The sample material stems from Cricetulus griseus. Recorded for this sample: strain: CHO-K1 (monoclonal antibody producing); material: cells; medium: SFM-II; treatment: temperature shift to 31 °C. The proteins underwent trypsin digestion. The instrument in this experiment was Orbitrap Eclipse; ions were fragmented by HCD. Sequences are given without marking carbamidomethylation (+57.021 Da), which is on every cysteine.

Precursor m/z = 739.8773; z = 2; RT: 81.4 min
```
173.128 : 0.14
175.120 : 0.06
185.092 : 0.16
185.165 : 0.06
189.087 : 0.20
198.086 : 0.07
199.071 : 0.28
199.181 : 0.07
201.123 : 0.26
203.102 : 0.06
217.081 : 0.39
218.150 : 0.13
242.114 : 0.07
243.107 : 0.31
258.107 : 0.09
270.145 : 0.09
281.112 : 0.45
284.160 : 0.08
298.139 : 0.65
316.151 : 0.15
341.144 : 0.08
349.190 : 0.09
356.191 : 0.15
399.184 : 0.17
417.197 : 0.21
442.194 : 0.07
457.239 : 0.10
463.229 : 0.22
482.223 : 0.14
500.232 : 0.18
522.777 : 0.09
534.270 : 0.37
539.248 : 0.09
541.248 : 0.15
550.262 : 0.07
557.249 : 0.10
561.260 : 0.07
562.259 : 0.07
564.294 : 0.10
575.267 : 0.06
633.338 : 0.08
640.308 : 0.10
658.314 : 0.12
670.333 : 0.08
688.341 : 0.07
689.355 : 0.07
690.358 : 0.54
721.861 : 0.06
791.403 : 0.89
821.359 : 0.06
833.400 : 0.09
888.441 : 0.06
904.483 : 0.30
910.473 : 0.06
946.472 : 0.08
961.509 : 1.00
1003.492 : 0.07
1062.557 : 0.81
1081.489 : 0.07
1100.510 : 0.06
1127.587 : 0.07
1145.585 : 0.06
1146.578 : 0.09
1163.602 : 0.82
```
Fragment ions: 185.092 internal-TT-H2O, 189.087 a2, 199.071 b2-H2O, 201.123 y2-NH3, 203.102 internal-TT, 217.081 b2, 218.150 y2, 298.139 b3-H2O, 316.151 b3, 349.190 y3, 399.184 b4-H2O, 417.197 b4, 463.229 y4, 500.232 b5-H2O, 522.777 y11-H2O++, 534.270 y5, 557.249 b6-H2O, 575.267 b6, 633.338 y6, 670.333 b7-H2O, 688.341 b7, 690.358 y7, 791.403 y8, 904.483 y9, 961.509 y10, 1062.557 y11, 1145.585 y12-H2O, 1146.578 y12-NH3, 1163.602 y12
Best match: DTVTTGLTGVANMAK
Posterior probability: 99%
PTMs: none | Monoisotopic mass: 1477.7446 Da | Matched intensity: 71% | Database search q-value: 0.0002 | Precursor neutral mass: 1477.740 Da | Residues whose order the peaks leave open: D1-T2, A14-K15